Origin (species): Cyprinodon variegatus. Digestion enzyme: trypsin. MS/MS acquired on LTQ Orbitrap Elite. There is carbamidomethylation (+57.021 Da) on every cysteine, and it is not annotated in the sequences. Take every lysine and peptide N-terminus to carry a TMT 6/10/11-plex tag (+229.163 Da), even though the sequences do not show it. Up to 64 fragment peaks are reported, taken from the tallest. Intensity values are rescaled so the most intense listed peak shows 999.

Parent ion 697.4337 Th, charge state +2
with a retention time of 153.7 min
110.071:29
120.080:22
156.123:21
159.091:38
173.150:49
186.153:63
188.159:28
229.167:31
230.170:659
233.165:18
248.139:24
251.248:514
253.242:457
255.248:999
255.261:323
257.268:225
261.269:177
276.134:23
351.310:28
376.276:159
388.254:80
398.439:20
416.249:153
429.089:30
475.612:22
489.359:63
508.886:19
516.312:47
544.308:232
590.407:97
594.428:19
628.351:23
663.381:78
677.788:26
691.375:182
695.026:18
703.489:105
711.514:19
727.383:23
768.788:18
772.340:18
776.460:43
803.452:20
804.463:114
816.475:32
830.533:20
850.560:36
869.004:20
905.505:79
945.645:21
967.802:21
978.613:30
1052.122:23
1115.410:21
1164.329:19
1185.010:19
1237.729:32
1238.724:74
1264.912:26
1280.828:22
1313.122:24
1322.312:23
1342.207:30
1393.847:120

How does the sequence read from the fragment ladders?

For precursor m/z 697.4337 and charge 2+: neutral mass 1392.853 Da.

Here is the y series, read from the C-terminus and starting from water plus a proton (19.018):
y1 376.276: +357.258 = K(+229.16)
y2 489.359: +113.083 = L/I
y3 590.407: +101.048 = T
y4 703.489: +113.082 = L/I
y5 850.560: +147.071 = F
y6 978.613: +128.053 = Q
What remains between the final y ion and the whole peptide (MH+)? 415.25 = W with the terminal +229.16

b series read N-terminus first; origin at a proton (1.007):
b1 416.249: +415.242 = W with the terminal +229.16
b2 544.308: +128.059 = Q
b3 691.375: +147.067 = F
b4 804.463: +113.088 = L/I
b5 905.505: +101.042 = T
Step from the final b ion to the whole peptide (MH+ - H2O): 470.34 = a gap that may be K(+229.16) + L/I (this step gives no order)

Matched peptide: WQFLTLK. Calculated mass: 1392.854 Da. Telling L from I takes more than these masses.

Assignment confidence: firm
Labelled peaks:
y(1): 376.28
y(2): 489.36
y(3): 590.41
y(4): 703.49
y(5): 850.56
y(6): 978.61
b(1): 416.25
b(2): 544.31
b(3): 691.38
b(4): 804.46
b(5): 905.51
a(1): 388.25
a(2): 516.31
a(3): 663.38
a(4): 776.46
imm(F): 120.08
imm(W): 159.09
intact tag: 230.17